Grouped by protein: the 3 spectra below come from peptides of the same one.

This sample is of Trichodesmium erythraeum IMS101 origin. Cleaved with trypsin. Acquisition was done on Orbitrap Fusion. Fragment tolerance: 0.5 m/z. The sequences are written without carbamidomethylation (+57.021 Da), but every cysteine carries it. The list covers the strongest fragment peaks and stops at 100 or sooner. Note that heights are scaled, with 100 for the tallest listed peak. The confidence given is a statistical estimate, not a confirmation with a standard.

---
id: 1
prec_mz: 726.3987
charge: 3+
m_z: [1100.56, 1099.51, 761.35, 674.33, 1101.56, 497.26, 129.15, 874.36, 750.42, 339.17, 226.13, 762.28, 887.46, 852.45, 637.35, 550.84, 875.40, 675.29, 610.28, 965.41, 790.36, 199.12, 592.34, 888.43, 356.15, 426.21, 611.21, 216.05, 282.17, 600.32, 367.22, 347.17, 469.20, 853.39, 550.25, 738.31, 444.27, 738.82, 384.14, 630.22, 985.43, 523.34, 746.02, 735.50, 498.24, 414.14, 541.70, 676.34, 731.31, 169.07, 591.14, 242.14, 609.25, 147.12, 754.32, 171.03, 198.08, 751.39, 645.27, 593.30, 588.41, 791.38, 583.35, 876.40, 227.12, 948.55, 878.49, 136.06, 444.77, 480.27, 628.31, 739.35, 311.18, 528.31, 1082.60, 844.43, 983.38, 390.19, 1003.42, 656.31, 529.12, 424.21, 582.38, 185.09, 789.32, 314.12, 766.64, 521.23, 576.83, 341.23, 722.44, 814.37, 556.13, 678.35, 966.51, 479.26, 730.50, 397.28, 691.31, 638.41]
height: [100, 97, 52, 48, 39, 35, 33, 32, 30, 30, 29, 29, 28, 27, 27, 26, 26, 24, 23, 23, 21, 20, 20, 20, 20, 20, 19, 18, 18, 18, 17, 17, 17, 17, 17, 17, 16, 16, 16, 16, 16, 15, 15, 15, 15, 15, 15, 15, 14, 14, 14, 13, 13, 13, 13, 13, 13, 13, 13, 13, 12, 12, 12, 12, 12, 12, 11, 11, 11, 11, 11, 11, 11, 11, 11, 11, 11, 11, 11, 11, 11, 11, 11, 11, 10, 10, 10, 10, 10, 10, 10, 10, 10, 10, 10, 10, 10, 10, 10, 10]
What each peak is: 147.12 is y1+ +K | 347.17 is y3+ +AE | 674.33 is y6+ +PTE | 761.35 is y7+ +S | 874.36 is y8+ +L | 1099.51 is y10+ +PQ | 550.25 is y10++ | 216.05 is b2+ +TN | 384.14 is b4+ +PA | 497.26 is b5+ +I | 610.28 is b6+ +I | 738.31 is b7+ +Q | 852.45 is b8+ +N | 588.41 is b11++ +LLP | 129.15 is y1-H2O+ | 656.31 is y6-H2O+ | 985.43 is y9-NH3+ | 198.08 is b2-H2O+ | 479.26 is b5-H2O+ | 592.34 is b6-H2O+ | 498.24 is b5+ 13C | 675.29 is y6+ 13C | 762.28 is y7+ 13C | 853.39 is b8+ 13C
Interpretation: TNPAIIQNLLPQLSPTEAEK
Certainty: almost certain, 99%

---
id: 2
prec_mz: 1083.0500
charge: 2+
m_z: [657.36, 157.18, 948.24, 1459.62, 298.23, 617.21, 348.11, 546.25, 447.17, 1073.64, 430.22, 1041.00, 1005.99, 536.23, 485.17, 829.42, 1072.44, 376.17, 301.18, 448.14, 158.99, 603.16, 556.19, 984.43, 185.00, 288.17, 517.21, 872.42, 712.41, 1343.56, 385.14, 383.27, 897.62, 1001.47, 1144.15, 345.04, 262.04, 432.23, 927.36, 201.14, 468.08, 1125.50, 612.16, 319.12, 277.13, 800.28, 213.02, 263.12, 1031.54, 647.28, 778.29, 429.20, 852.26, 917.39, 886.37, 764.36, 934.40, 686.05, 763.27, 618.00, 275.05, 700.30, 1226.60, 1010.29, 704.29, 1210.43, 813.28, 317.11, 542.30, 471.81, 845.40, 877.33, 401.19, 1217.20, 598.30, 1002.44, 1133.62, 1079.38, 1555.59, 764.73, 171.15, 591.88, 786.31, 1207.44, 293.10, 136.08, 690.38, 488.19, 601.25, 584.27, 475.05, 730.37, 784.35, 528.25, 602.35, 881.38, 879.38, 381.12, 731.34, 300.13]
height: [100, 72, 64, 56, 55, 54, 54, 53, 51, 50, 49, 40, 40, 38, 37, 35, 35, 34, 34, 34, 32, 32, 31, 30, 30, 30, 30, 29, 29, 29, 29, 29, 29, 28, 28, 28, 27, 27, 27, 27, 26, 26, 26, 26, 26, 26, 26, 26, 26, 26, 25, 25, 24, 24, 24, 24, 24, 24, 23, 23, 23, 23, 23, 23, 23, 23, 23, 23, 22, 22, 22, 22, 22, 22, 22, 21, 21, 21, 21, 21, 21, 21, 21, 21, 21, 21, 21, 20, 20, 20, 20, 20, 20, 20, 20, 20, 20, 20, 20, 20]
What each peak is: 447.17 is y3+ +HYK | 657.36 is y5+ +PL | 786.31 is y6+ +E | 1001.47 is y8+ +NT | 1072.44 is y9+ +A | 1343.56 is y12+ +GTI | 934.40 is y16++ | 185.00 is b2+ +AI | 298.23 is b3+ +L | 879.38 is b8+ | 293.10 is y2-NH3+ | 429.20 is y3-H2O+ | 984.43 is y8-NH3+ | 157.18 is a2+ | 542.30 is y4-H2O+ or b5-H2O+ | 1073.64 is precursor-H2O++ | 136.08 is imm. Y | 1002.44 is y8+ 13C
Interpretation: AILFDFDGTIANTEPLHYK
Certainty: almost certain, 99%

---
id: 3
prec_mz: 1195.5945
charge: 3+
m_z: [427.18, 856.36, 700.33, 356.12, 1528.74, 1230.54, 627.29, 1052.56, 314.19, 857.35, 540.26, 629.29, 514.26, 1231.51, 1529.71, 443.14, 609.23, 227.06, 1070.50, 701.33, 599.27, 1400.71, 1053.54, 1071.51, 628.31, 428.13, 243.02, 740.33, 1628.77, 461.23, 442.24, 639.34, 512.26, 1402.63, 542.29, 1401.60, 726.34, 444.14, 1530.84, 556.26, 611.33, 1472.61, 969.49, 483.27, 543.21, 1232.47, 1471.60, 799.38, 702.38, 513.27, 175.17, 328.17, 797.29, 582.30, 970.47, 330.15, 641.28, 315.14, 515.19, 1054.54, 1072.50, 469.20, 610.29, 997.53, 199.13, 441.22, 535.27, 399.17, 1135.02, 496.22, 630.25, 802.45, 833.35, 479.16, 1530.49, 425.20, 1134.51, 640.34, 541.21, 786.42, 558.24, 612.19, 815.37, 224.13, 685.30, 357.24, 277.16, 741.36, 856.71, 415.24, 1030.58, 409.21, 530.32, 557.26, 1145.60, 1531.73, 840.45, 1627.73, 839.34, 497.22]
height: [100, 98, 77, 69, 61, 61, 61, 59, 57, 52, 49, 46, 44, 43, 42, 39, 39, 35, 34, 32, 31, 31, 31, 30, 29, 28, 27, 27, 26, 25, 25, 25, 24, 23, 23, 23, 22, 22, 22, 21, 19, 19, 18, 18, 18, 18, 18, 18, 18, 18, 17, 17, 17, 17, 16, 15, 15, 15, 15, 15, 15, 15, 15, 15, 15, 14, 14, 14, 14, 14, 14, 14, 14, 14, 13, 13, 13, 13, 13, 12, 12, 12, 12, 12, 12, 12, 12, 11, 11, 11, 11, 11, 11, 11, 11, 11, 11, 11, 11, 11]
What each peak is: 175.17 is y1+ +R | 441.22 is y3+ +HE | 542.29 is y4+ +T | 629.29 is y5+ +S | 700.33 is y6+ +A | 799.38 is y7+ +V | 856.36 is y8+ +G | 969.49 is y9+ +I | 1070.50 is y10+ +T | 1400.71 is y13+ +GIC | 1471.60 is y14+ +A | 1528.74 is y15+ +G | 1627.73 is y16+ +V | 1135.02 is y23++ | 427.18 is b4+ | 556.26 is b5+ +E | 627.29 is b6+ +A | 314.19 is b6++ | 740.33 is b7+ +I | 1052.56 is y10-H2O+ | 409.21 is b4-H2O+ | 609.23 is b6-H2O+ | 399.17 is a4+ | 599.27 is a6+ | 839.34 is b8+ or y8-NH3+ | 1230.54 is y11+ or b11+ | 428.13 is b4+ 13C | 610.29 is b6-H2O+ 13C | 628.31 is b6+ 13C | 630.25 is y5+ 13C | 701.33 is y6+ 13C | 741.36 is b7+ 13C | 1053.54 is y10-H2O+ 13C | 1401.60 is y13+ 13C | 1472.61 is y14+ 13C | 1529.71 is y15+ 13C
Interpretation: ISPEEAIVFEDSPSGIQSAVGAGICTIGVASTHER
Certainty: almost certain, 99%

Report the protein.
HAD-superfamily hydrolase, subfamily IA, variant 3 (Tery_0409, Q119F1).

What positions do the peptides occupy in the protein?
AILFDFDGTIANTEPLHYK (4-22), TNPAIIQNLLPQLSPTEAEK (48-67), ISPEEAIVFEDSPSGIQSAVGAGICTIGVASTHER (155-189).

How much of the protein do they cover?
They cover 74 of 228 residues (32%).